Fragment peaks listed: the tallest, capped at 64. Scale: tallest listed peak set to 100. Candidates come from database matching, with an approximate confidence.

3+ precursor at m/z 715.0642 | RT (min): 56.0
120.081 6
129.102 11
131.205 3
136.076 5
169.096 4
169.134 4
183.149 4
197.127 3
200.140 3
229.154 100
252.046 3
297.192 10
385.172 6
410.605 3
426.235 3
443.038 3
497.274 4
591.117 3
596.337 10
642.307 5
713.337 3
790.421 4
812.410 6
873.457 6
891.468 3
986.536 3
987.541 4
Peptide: TDPAKEAVPVVGGHSGVTIVPL
Match confidence: 0.60
Runners-up: none
Ions assigned: 229.154: y2, 385.172: b4, 642.307: b6, 713.337: b7, 812.410: b8, 169.096: internal PA, 169.134: internal VP-28, 197.127: internal VP, 200.140: internal AK, 297.192: internal PAK, 426.235: internal PAKE, 596.337: internal PAKEAV

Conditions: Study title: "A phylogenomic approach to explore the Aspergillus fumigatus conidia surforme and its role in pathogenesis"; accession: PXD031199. The sample: material: conidial surface peptides (trypsin shaving); medium: potato dextrose agar. Proteolytic enzyme: trypsin. Source instrument: Q Exactive HF.